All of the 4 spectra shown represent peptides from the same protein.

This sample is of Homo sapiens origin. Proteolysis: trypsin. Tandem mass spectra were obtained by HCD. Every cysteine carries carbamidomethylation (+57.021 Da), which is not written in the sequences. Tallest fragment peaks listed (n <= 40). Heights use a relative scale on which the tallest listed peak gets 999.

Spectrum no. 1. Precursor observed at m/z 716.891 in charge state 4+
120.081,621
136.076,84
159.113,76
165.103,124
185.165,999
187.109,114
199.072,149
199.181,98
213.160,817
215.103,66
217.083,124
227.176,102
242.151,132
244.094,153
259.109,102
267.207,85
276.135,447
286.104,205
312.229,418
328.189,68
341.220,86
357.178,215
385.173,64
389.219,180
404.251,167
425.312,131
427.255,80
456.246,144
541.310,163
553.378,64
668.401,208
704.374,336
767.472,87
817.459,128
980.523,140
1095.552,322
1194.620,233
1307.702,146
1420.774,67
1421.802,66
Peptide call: VIVLQDVSESVFQLLVDYIYHGTVK
ID confidence: 99%
Fragment matches:
| m/z | ion |
|---|---|
| 120.081 | imm F |
| 136.076 | imm Y |
| 159.113 | internal VS-CO |
| 185.165 | a2 |
| 187.109 | internal VS |
| 199.072 | internal SE-H2O |
| 199.181 | internal LL-CO |
| 213.160 | b2 |
| 215.103 | internal DV |
| 217.083 | internal SE |
| 227.176 | internal LL |
| 242.151 | internal LQ |
| 244.094 | internal QD |
| 276.135 | internal FQ |
| 312.229 | b3 |
| 328.189 | internal LVD |
| 341.220 | internal VLQ |
| 357.178 | internal LQD |
| 389.219 | internal FQL |
| 404.251 | y4 |
| 425.312 | b4 |
| 456.246 | internal VLQD |
| 541.310 | y5 |
| 553.378 | b5 |
| 668.401 | b6 |
| 704.374 | y6 |
| 767.472 | b7 |
| 817.459 | y7 |
| 980.523 | y8 |
| 1095.552 | y9 |
| 1194.620 | y10 |
| 1307.702 | y11 |

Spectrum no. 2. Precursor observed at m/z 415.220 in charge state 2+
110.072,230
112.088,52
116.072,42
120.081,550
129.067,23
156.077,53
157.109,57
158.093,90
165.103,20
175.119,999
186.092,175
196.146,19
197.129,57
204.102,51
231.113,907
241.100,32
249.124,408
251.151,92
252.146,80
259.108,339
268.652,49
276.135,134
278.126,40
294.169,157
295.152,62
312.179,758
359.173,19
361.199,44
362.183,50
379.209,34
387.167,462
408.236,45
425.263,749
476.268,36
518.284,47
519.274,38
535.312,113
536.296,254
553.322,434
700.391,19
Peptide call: EFQLHR
ID confidence: 99%
Fragment matches:
| m/z | ion |
|---|---|
| 110.072 | imm H |
| 112.088 | imm R-NH3 |
| 120.081 | imm F |
| 157.109 | y1-H2O |
| 158.093 | y1-NH3 |
| 175.119 | y1 |
| 249.124 | a2 |
| 251.151 | internal LH |
| 259.108 | b2-H2O |
| 268.652 | y4-NH3++ |
| 276.135 | internal FQ |
| 294.169 | y2-H2O |
| 295.152 | y2-NH3 |
| 312.179 | y2 |
| 379.209 | internal QLH |
| 387.167 | b3-H2O |
| 408.236 | y3-NH3 |
| 425.263 | y3 |
| 535.312 | y4-H2O |
| 536.296 | y4-NH3 |
| 553.322 | y4 |
| 700.391 | y5 |

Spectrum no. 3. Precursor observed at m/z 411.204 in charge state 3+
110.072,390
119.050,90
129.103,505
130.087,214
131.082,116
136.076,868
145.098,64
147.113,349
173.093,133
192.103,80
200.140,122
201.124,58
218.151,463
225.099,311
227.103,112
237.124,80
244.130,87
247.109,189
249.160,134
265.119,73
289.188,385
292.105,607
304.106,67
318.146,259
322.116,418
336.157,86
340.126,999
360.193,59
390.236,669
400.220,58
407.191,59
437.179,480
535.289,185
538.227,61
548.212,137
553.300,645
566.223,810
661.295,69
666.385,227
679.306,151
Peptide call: HSDPELYTAAK
ID confidence: 99%
Fragment matches:
| m/z | ion |
|---|---|
| 110.072 | imm H |
| 129.103 | y1-H2O |
| 130.087 | y1-NH3 |
| 136.076 | imm Y |
| 145.098 | y3++ |
| 147.113 | y1 |
| 173.093 | internal TA |
| 200.140 | y2-H2O |
| 201.124 | y2-NH3 |
| 218.151 | y2 |
| 225.099 | b2 |
| 227.103 | internal PE |
| 237.124 | internal YT-CO |
| 244.130 | internal TAA |
| 247.109 | internal YT-H2O |
| 265.119 | internal YT |
| 289.188 | y3 |
| 318.146 | internal YTA-H2O |
| 322.116 | b3-H2O |
| 336.157 | internal YTA |
| 340.126 | b3 |
| 390.236 | y4 |
| 407.191 | internal YTAA |
| 437.179 | b4 |
| 535.289 | y5-H2O |
| 538.227 | a5 |
| 548.212 | b5-H2O |
| 553.300 | y5 |
| 566.223 | b5 |
| 661.295 | b6-H2O |
| 666.385 | y6 |
| 679.306 | b6 |

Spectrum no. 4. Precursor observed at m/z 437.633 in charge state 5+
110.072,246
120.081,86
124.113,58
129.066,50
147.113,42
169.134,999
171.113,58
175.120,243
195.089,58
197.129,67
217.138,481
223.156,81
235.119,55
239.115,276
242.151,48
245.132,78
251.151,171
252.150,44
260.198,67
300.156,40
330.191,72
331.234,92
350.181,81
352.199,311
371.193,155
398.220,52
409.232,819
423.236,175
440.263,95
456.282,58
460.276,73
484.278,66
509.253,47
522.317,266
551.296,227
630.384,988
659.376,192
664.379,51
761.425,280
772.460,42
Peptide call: THLAQLQNTEEFLHLPHR
ID confidence: 99%
Fragment matches:
| m/z | ion |
|---|---|
| 110.072 | imm H |
| 120.081 | imm F |
| 175.120 | y1 |
| 223.156 | internal HL-CO |
| 235.119 | internal PH |
| 239.115 | b2 |
| 242.151 | internal QL |
| 251.151 | internal HL |
| 330.191 | y5++ |
| 352.199 | b3 |
| 398.220 | internal FLH |
| 409.232 | y3 |
| 423.236 | b4 |
| 522.317 | y4 |
| 551.296 | b5 |
| 659.376 | y5 |
| 664.379 | b6 |
| 772.460 | y6 |

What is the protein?
Kelch repeat and BTB domain-containing protein 4 (KBTBD4, Q9NVX7).

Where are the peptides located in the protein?
EFQLHR (71-76), VIVLQDVSESVFQLLVDYIYHGTVK (101-125), HSDPELYTAAK (173-183), THLAQLQNTEEFLHLPHR (188-205).

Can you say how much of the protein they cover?
60 of 534 residues covered (11%).